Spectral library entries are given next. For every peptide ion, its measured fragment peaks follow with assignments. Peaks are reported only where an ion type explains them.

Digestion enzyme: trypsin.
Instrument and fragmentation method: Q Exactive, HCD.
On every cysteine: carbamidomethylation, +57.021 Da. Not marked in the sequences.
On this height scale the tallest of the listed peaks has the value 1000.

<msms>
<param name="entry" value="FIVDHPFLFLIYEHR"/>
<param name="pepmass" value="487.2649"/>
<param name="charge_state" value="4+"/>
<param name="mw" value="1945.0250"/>
<m_z>136.076 158.092 175.119 217.134 225.098 233.165 235.119 245.129 253.093 261.160 294.167 295.151 302.646 312.178 352.162 358.213 359.188 423.211 441.221 465.247 497.216 505.282 587.259 604.284 612.314 681.375 709.368 717.368 828.440 830.451 856.434 941.521 951.514 969.521 977.517</m_z>
<intensity>590 79 569 212 70 1000 120 241 135 211 85 101 143 901 206 179 60 60 392 42 24 83 41 1000 65 54 207 431 93 122 222 41 39 228 66</intensity>
<ion>"imm(Y)" "y1-NH3+" "y1+" "internal-PF-CO" "internal-DH-CO" "a2+" "internal-HP" "internal-PF" "internal-DH" "b2+" "y2-H2O+" "y2-NH3+" "y4++" "y2+" "internal-VDH" "internal-PFL" "y5++" "y3-H2O+" "y3+" "internal-IVDH" "internal-DHPF" "internal-PFLF" "y4-NH3+" "y4+" "b5+" "a6+" "b6+" "y5+" "a7+" "y6+" "b7+" "a8+" "b8-H2O+" "b8+" "y7+"</ion>
</msms>
Confidence in the match: 0.99

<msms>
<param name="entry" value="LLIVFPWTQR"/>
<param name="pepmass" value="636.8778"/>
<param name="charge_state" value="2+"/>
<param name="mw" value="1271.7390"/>
<m_z>120.081 159.092 175.119 185.165 199.181 213.160 219.149 227.175 230.114 247.144 256.144 284.139 303.177 326.244 335.177 340.259 344.182 360.228 387.198 404.225 411.333 417.717 439.327 473.312 590.306 670.331 687.357 817.401 834.425 933.494 1046.578</m_z>
<intensity>156 37 123 193 731 167 34 1000 23 62 35 41 25 58 19 233 146 96 33 35 21 57 22 22 43 41 452 27 307 230 111</intensity>
<ion>"imm(F)" "imm(W)" "y1+" "internal-IV-CO" "a2+" "internal-IV" "internal-VF-CO" "b2+" "internal-TQ" "internal-VF" "internal-PW-CO" "internal-PW" "y2+" "internal-LIV" "y5-H2O++" "b3+" "y5++" "internal-IVF" "y3-NH3+" "y3+" "a4+" "y6++" "b4+" "internal-LIVF" "y4+" "y5-NH3+" "y5+" "y6-NH3+" "y6+" "y7+" "y8+"</ion>
</msms>
Confidence in the match: 0.99

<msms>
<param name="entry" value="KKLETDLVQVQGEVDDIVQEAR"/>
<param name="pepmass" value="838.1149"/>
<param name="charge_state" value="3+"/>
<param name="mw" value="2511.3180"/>
<m_z>175.119 186.087 187.071 200.139 201.123 217.081 228.134 229.118 243.134 246.156 257.197 285.156 286.139 297.119 315.130 329.146 330.130 330.165 341.219 370.281 375.199 464.281 486.231 499.324 503.258 528.308 577.844 600.374 602.326 828.484 830.434 927.550 945.464 1044.533 1055.610 1154.678 1173.579 1230.597 1341.635 1342.637 1358.661 1457.723</m_z>
<intensity>568 209 255 331 300 177 1000 340 136 870 245 104 132 105 262 101 158 171 127 126 348 100 124 152 498 158 121 100 515 373 569 479 729 571 376 94 121 801 161 189 216 124</intensity>
<ion>"y1+" "internal-QG" "internal-GE" "internal-VQ-CO" "internal-DL-CO" "internal-TD" "internal-VQ" "internal-DL" "internal-LE" "y2+" "b2+" "internal-VQG" "internal-GEV" "internal-QGE-H2O" "internal-QGE" "internal-QEA" "internal-VDD" "internal-TDL" "internal-LVQ" "b3+" "y3+" "b8++" "y4-NH3+" "b4+" "y4+" "b9++" "b10++" "b5+" "y5+" "b7+" "y7+" "b8+" "y8+" "y9+" "b9+" "b10+" "y10+" "y11+" "y12-NH3+" "y12-NH3+ M+1" "y12+" "y13+"</ion>
</msms>
Confidence in the match: 0.99